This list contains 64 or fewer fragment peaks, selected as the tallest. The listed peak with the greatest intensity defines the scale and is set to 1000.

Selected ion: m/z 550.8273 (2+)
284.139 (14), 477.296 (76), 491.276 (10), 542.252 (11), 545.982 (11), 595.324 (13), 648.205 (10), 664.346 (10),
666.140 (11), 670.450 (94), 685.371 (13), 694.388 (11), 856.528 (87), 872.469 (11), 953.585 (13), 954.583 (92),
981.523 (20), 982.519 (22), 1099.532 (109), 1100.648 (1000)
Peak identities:
mz,ion
670.45,y5
856.53,y6 +W
953.59,y7 +P
477.30,y7^2+
1100.65,precursor
Leading candidate: FPWPK[hydroxyisobutyryl]VLK
Estimated confidence: 30%
Other candidates: FPWPKVLK[hydroxyisobutyryl] (10%); something unlisted (60%)

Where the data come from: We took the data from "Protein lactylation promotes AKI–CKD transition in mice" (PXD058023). Species sampled: Mus musculus. Sample conditions: material: kidney. The protease here was trypsin. The mass spectrometer was timsTOF Pro. Fragments with a clear isotope pattern were recalculated as singly charged ions.